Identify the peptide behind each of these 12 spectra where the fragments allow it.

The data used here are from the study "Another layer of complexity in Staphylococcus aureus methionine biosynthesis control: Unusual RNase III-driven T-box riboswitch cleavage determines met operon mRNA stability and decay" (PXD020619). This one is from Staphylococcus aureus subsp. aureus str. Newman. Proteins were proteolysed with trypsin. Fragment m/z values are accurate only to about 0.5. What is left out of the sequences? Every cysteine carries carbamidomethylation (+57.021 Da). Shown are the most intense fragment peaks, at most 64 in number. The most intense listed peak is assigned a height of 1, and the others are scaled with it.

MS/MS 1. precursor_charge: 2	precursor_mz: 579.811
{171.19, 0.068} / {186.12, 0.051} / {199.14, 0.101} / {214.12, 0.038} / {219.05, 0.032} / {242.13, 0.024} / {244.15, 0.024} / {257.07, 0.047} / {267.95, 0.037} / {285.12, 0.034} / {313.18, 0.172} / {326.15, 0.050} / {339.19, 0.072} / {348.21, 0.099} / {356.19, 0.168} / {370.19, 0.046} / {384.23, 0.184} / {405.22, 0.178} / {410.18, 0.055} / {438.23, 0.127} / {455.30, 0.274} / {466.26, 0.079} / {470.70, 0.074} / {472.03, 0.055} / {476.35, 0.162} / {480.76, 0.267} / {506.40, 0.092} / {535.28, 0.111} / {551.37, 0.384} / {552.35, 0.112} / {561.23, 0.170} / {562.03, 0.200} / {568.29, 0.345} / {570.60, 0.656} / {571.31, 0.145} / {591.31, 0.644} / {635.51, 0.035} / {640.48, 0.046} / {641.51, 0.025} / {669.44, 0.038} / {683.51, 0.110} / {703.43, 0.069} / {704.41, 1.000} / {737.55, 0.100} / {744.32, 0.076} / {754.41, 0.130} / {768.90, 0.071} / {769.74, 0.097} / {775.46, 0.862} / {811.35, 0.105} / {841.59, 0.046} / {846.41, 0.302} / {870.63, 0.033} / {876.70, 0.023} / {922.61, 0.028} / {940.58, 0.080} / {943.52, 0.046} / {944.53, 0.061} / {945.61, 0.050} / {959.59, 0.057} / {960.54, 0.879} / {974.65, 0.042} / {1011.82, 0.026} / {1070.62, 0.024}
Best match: VVNAAIDAGYR[+10.0083], probability 99%
Elemental formula: C44[13C]6H81N11[15N]4O16 | Matched intensity: 75% | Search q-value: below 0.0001 | Residues whose order the peaks leave open: Y10-R11
Ion assignments: y2+ 348.21 | y3+ 405.22 | y4+ 476.35 | y5+ 591.31 | y6+ 704.41 | y7+ 775.46 | y8+ 846.41 | y9+ 960.54 | y9++ 480.76 | b2+ 199.14 | b3+ 313.18 | b4+ 384.23 | b5+ 455.30 | b6+ 568.29 | b7+ 683.51 | b8+ 754.41 | b9+ 811.35 | y9-NH3+ 943.52 | b5-NH3+ 438.23 | b6-NH3+ 551.37 | a2+ 171.19 | a3+ 285.12 | a4+ 356.19 | precursor-H2O++ 570.60 | b6-NH3+ 13C 552.35

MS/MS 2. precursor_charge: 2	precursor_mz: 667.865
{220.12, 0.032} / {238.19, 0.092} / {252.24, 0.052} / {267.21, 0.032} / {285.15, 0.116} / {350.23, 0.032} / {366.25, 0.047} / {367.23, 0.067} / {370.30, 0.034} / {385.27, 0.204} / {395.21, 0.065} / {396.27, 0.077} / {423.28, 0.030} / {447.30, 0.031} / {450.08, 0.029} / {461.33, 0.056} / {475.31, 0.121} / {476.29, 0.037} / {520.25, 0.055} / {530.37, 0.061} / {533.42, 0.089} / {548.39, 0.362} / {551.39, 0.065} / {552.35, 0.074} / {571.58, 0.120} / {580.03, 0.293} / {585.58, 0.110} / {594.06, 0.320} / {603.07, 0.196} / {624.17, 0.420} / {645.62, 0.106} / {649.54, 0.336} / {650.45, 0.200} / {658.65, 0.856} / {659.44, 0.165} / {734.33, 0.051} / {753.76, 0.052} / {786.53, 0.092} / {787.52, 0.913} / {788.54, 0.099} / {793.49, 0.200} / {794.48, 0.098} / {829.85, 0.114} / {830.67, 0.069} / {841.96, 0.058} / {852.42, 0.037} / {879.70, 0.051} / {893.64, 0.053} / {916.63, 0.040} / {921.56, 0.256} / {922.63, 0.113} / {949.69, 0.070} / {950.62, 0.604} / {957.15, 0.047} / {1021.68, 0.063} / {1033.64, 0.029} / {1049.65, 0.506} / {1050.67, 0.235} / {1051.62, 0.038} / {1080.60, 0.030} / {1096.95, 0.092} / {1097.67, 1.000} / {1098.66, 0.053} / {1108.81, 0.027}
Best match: TK[+8.0142]FYPTQYIR[+10.0083], probability 99%
Elemental formula: C51[13C]12H93N9[15N]6O16 | Matched intensity: 44% | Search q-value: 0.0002 | Residues whose order the peaks leave open: T1-K2, P5-Q7, Y8-R10
Ion assignments: y3+ 461.33 | y6+ 787.52 | y7+ 950.62 | y8+ 1097.67 | b2+ 238.19 | b3+ 385.27 | b4+ 548.39 | y8-NH3+ 1080.60 | b3-H2O+ 367.23 | b4-H2O+ 530.37 | precursor-H2O++ 658.65 | y6+ 13C 788.54 | y8+ 13C 1098.66

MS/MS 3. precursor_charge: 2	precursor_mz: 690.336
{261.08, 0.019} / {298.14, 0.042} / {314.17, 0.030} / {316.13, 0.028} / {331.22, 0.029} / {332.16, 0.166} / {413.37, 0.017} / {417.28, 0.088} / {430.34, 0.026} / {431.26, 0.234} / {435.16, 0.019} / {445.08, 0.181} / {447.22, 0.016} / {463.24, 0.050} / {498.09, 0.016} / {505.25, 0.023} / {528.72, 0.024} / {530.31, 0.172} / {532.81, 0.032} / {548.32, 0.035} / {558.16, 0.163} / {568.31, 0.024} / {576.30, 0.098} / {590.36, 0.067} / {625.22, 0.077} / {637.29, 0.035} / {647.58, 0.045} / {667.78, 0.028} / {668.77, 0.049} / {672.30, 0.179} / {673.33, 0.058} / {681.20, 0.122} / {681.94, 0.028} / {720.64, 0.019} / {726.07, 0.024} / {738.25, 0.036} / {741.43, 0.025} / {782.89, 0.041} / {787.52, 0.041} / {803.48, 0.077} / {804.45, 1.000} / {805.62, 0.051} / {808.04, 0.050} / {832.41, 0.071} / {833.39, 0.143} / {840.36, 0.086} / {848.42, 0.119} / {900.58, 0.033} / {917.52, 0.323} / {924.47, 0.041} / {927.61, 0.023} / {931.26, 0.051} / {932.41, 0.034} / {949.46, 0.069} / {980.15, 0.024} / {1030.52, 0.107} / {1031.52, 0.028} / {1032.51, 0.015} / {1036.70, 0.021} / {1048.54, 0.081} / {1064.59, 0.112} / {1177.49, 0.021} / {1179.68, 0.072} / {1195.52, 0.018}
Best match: EADFINCVVFR[+10.0083], probability 99%
Elemental formula: C55[13C]6H92N12[15N]4O18S | Matched intensity: 73% | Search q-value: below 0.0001 | Residues whose order the peaks leave open: E1-A2, N6-C7
Ion assignments: y2+ 332.16 | y3+ 431.26 | y4+ 530.31 | y6+ 804.45 | y7+ 917.52 | y8+ 1064.59 | y8++ 532.81 | y9+ 1179.68 | y9++ 590.36 | b3+ 316.13 | b4+ 463.24 | b5+ 576.30 | b8+ 949.46 | b9+ 1048.54 | b10+ 1195.52 | y2-H2O+ 314.17 | y3-H2O+ 413.37 | y7-NH3+ 900.58 | b3-H2O+ 298.14 | b4-H2O+ 445.08 | b5-H2O+ 558.16 | b6-H2O+ 672.30 | b7-H2O+ 832.41 | b7-NH3+ 833.39 | b9-H2O+ 1030.52 | b10-H2O+ 1177.49 | a5+ 548.32 | precursor-H2O++ 681.20 | y6+ 13C 805.62

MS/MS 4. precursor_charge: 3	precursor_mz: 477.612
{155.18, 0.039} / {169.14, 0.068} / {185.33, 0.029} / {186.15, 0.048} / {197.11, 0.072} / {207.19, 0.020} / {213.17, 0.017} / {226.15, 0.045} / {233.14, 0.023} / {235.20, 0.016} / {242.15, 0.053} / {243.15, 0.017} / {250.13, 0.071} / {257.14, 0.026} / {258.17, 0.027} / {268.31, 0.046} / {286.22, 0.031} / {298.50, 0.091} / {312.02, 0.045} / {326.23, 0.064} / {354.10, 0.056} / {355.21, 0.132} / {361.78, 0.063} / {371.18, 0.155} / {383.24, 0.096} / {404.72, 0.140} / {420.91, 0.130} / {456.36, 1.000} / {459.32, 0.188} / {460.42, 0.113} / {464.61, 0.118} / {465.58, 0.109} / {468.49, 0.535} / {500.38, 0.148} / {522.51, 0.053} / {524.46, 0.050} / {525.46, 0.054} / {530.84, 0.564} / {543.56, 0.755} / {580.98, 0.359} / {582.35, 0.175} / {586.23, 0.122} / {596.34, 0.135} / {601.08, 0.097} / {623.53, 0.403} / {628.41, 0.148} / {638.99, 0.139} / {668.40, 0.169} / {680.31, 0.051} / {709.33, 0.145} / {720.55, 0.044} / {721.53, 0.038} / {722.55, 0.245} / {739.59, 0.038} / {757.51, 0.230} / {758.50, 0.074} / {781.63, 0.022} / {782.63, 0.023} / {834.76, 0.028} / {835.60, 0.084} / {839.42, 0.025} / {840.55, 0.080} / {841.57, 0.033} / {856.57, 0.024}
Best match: GQANPQLVNQLLK[+8.0142], probability 99%
Elemental formula: C56[13C]6H107N17[15N]2O19 | Matched intensity: 38% | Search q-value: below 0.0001 | Residues whose order the peaks leave open: G1-Q2, N9-L11
Ion assignments: y1+ 155.18 | y2+ 268.31 | y6+ 722.55 | y6++ 361.78 | y7+ 835.60 | y9++ 530.84 | b2+ 186.15 | b3+ 257.14 | b4+ 371.18 | b5+ 468.49 | b6+ 596.34 | b7+ 709.33 | b7++ 355.21 | b8++ 404.72 | b11++ 582.35 | b12++ 638.99 | b2-NH3+ 169.14 | y5+ or y11++ 623.53

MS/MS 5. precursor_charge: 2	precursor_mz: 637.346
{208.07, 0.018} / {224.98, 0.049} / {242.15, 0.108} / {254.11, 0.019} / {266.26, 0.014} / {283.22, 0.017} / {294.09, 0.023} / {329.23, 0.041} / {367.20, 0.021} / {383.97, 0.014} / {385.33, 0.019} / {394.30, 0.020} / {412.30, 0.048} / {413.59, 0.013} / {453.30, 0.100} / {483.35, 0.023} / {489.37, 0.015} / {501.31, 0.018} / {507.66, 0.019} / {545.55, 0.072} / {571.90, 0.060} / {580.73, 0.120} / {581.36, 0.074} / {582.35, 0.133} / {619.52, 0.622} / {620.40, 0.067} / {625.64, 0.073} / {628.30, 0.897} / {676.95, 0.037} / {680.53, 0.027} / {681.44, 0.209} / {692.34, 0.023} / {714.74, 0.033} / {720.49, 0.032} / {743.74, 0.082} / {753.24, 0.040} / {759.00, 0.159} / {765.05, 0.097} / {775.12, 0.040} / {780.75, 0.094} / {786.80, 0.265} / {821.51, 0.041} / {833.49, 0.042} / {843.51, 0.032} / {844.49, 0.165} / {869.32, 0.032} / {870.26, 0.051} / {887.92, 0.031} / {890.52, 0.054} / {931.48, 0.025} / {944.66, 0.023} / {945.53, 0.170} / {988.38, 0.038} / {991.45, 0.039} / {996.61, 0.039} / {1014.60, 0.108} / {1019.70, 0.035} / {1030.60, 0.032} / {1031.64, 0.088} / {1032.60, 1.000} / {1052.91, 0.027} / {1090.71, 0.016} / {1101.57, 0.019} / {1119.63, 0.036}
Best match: LQSTYVEGLQK[+8.0142], probability 99%
Elemental formula: C50[13C]6H92N12[15N]2O19 | Matched intensity: 55% | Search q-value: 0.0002 | Residues whose order the peaks leave open: G8-L9
Ion assignments: y2+ 283.22 | y4+ 453.30 | y5+ 582.35 | y6+ 681.44 | y7+ 844.49 | y8+ 945.53 | y9+ 1032.60 | y10++ 580.73 | b2+ 242.15 | b3+ 329.23 | b6+ 692.34 | b7+ 821.51 | b9+ 991.45 | b10+ 1119.63 | y9-H2O+ 1014.60 | b4-H2O+ 412.30 | b10-H2O+ 1101.57 | precursor-H2O++ 628.30

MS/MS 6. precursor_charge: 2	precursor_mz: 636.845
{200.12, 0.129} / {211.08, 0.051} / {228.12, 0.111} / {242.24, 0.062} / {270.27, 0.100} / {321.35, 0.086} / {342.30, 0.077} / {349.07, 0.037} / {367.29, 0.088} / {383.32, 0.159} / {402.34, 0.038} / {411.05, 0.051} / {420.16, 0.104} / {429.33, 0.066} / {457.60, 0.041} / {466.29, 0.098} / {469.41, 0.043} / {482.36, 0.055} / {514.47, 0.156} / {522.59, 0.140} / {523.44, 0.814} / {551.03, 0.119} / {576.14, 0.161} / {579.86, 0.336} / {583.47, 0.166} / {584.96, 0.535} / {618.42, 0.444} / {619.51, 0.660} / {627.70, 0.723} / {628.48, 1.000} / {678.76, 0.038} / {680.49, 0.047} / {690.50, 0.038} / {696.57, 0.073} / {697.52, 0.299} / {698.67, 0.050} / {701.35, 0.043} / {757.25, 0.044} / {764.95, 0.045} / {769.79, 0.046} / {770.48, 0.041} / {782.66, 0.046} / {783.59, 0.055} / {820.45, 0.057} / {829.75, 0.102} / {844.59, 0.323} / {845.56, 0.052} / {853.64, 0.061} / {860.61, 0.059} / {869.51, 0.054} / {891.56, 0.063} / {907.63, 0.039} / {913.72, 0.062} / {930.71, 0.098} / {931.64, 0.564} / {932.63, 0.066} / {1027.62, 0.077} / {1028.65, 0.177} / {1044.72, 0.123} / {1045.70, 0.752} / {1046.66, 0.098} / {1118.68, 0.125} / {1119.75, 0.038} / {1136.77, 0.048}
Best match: NLNSFNYVR[+10.0083]K[+8.0142], probability 99%
Elemental formula: C44[13C]12H87N11[15N]6O16 | Matched intensity: 53% | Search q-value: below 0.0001 | Residues whose order the peaks leave open: Y7-V8
Ion assignments: y2+ 321.35 | y4+ 583.47 | y5+ 697.52 | y6+ 844.59 | y7+ 931.64 | y7++ 466.29 | y8+ 1045.70 | y8++ 523.44 | y9++ 579.86 | b2+ 228.12 | b3+ 342.30 | b4+ 429.33 | b6+ 690.50 | b9+ 1118.68 | y3-H2O+ 402.34 | y5-NH3+ 680.49 | y7-H2O+ 913.72 | y8-H2O+ 1027.62 | y8-NH3+ 1028.65 | y8-H2O++ 514.47 | a2+ 200.12 | precursor-H2O++ 627.70 | y5+ 13C 698.67 | y6+ 13C 845.56 | y7+ 13C 932.63 | y8+ 13C 1046.66 | b9+ 13C 1119.75

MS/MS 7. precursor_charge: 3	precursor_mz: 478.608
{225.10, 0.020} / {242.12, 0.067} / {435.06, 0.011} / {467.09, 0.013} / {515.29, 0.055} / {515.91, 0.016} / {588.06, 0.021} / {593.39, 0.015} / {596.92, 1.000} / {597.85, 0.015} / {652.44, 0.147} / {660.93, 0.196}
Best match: IQYGGSVK[+8.0142]PNNIK[+8.0142], probability 90%
Elemental formula: C51[13C]12H104N14[15N]4O19 | Matched intensity: 86% | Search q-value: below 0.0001 | Residues whose order the peaks leave open: G4-K8, P9-K13
Ion assignments: y5+ 593.39 | y10++ 515.29 | y11++ 596.92 | y12++ 660.93 | b2+ 242.12 | b2-NH3+ 225.10

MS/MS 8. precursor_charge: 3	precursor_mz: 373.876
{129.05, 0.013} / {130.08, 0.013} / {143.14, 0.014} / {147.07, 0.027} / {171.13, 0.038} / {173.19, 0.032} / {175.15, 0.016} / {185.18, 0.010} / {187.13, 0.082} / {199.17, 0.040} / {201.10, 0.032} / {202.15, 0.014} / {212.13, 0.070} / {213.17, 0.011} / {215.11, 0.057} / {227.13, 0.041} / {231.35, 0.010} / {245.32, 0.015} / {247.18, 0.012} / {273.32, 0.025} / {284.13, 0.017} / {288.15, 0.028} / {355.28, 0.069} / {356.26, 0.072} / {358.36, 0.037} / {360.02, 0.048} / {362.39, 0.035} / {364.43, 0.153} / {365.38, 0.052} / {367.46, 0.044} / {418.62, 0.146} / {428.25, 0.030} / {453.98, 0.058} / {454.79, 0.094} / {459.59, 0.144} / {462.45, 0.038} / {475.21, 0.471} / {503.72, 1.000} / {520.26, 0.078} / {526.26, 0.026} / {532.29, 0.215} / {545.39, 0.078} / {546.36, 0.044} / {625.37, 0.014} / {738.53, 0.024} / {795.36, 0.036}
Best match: LGLVDR[+10.0083]EDGK[+8.0142], probability 65% or another sequence or form, probability 35%
Ion assignments: y2+ 212.13 | y7++ 418.62 | y8++ 475.21 | y9++ 503.72 | b2+ 171.13 | b8++ 454.79

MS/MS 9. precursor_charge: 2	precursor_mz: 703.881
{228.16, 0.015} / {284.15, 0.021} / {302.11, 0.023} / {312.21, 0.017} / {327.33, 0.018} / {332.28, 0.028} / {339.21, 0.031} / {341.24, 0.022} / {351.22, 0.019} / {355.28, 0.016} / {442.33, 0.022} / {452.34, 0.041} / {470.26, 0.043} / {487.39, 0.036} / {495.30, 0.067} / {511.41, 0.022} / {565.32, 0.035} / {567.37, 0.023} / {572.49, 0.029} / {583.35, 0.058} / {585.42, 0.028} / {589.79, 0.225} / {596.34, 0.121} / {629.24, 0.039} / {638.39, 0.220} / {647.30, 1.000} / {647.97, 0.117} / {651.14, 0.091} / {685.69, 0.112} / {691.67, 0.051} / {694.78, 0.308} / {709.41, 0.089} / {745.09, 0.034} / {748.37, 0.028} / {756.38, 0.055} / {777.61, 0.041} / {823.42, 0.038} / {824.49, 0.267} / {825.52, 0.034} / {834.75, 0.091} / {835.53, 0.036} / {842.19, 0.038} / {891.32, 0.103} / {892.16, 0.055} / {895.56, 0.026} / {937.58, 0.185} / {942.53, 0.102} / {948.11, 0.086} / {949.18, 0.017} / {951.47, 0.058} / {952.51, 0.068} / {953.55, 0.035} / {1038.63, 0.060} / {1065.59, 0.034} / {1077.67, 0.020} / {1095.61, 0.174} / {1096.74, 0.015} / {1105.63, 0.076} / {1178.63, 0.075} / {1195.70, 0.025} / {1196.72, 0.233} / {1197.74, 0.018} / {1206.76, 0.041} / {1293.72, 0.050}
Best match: IPTGTIDITYFR[+10.0083], probability 99%
Elemental formula: C59[13C]6H101N11[15N]4O19 | Matched intensity: 67% | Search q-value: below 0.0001 | Residues whose order the peaks leave open: F11-R12
Ion assignments: y2+ 332.28 | y3+ 495.30 | y4+ 596.34 | y5+ 709.41 | y6+ 824.49 | y7+ 937.58 | y8+ 1038.63 | y9+ 1095.61 | y10+ 1196.72 | y11+ 1293.72 | y11++ 647.30 | b3+ 312.21 | b5+ 470.26 | b6+ 583.35 | y9-H2O+ 1077.67 | y10-H2O+ 1178.63 | y10-H2O++ 589.79 | y11-H2O++ 638.39 | b4-H2O+ 351.22 | b5-H2O+ 452.34 | b6-H2O+ 565.32 | b9-NH3+ 895.56 | a3+ 284.15 | a4+ 341.24 | a5+ 442.33 | precursor-H2O++ 694.78 | y6+ 13C 825.52 | y9+ 13C 1096.74 | y10+ 13C 1197.74

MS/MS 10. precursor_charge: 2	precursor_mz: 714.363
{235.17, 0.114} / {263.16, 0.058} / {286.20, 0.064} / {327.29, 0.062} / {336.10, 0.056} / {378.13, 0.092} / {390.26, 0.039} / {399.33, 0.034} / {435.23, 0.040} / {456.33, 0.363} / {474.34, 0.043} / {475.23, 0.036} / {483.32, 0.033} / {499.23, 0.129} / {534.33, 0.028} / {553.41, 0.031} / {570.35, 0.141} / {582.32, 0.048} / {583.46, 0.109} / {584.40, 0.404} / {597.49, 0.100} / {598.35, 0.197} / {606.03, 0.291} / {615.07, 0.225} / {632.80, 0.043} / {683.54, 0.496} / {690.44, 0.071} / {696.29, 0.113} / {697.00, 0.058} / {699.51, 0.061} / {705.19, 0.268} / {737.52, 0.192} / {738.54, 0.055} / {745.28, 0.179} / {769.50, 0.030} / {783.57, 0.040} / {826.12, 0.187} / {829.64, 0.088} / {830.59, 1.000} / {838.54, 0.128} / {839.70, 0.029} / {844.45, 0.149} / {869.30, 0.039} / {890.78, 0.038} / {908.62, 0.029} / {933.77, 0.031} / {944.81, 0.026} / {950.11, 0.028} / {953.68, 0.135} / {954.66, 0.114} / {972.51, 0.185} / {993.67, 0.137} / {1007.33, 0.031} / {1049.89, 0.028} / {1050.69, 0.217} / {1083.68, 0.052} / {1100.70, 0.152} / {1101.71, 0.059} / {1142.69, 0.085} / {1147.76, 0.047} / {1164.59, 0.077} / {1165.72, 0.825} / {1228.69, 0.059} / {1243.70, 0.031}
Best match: YVDGYFVQGLTR[+10.0083], probability 99%
Elemental formula: C60[13C]6H96N12[15N]4O19 | Matched intensity: 59% | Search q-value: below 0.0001 | Residues whose order the peaks leave open: Y1-V2
Ion assignments: y2+ 286.20 | y3+ 399.33 | y4+ 456.33 | y5+ 584.40 | y6+ 683.54 | y7+ 830.59 | y8+ 993.67 | y9+ 1050.69 | y10+ 1165.72 | y10++ 583.46 | b2+ 263.16 | b3+ 378.13 | b4+ 435.23 | b5+ 598.35 | b6+ 745.28 | b7+ 844.45 | b8+ 972.51 | b10+ 1142.69 | b11+ 1243.70 | y10-H2O+ 1147.76 | a2+ 235.17 | a5+ 570.35

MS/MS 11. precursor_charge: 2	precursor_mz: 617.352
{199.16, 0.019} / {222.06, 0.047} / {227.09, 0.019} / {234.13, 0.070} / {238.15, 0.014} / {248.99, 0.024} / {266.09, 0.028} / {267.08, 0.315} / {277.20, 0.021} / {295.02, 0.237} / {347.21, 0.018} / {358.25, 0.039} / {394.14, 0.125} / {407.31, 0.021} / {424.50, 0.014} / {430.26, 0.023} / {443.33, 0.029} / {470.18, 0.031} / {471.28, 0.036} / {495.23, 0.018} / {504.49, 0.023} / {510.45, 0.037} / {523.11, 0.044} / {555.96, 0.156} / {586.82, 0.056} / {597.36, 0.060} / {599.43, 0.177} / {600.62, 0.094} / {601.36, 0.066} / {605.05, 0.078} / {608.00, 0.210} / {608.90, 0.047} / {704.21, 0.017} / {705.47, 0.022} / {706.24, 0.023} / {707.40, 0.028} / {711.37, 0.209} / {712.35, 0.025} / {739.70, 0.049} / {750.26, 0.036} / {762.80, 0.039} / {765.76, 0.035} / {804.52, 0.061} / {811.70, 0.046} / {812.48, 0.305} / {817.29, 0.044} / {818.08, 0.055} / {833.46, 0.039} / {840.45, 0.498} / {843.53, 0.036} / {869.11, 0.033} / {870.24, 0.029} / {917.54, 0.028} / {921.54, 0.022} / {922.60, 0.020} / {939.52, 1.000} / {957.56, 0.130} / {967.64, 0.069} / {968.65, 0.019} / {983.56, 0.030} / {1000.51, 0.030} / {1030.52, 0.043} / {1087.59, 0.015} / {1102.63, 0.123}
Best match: [+26.0157]-LHNENAVLIGK, probability 85% or another sequence or form, probability 15%
Matched intensity: 7% | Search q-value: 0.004 | Residues whose order the peaks leave open: L1-H2, E4-A6
Ion assignments: y4+ 430.26 | y8+ 843.53 | y9+ 957.56 | b2+ 277.20 | b6+ 705.47 | b7+ 804.52 | b8+ 917.54 | b9+ 1030.52 | b10+ 1087.59

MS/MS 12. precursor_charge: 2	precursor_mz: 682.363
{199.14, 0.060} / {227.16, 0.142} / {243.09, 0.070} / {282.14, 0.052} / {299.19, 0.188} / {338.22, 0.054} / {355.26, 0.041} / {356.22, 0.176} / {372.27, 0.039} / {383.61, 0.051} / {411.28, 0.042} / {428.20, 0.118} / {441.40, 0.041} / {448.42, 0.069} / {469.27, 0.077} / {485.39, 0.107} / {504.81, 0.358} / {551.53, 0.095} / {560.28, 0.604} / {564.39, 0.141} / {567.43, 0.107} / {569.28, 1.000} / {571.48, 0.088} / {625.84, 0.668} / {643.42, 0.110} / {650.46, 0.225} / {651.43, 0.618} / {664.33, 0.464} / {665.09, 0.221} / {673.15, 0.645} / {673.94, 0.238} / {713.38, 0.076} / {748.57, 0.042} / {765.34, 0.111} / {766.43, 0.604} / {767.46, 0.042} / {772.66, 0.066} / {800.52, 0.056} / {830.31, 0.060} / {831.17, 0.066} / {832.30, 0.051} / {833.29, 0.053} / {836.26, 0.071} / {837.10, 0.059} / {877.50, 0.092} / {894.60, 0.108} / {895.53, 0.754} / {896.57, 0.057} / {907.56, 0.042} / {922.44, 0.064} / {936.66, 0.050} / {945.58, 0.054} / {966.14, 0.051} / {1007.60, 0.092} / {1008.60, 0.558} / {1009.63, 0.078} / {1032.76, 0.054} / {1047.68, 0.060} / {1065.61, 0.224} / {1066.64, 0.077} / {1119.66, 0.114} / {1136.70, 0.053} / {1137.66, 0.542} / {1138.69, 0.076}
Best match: ILELEDSK[+8.0142]ENR[+10.0083], probability 99%
Elemental formula: C44[13C]12H96N10[15N]6O22 | Matched intensity: 69% | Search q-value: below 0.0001 | Residues whose order the peaks leave open: N10-R11
Ion assignments: y2+ 299.19 | y3+ 428.20 | y4+ 564.39 | y5+ 651.43 | y6+ 766.43 | y7+ 895.53 | y7++ 448.42 | y8+ 1008.60 | y8++ 504.81 | y9+ 1137.66 | y9++ 569.28 | y10++ 625.84 | b2+ 227.16 | b3+ 356.22 | b4+ 469.27 | b6+ 713.38 | b7+ 800.52 | b8+ 936.66 | b9+ 1065.61 | y2-NH3+ 282.14 | y3-NH3+ 411.28 | y6-H2O+ 748.57 | y7-H2O+ 877.50 | y9-H2O+ 1119.66 | b3-H2O+ 338.22 | b9-H2O+ 1047.68 | a2+ 199.14 | a4+ 441.40 | precursor-H2O++ 673.15 | y6+ 13C 767.46 | y7+ 13C 896.57 | y8+ 13C 1009.63 | b9+ 13C 1066.64 | y9+ 13C 1138.69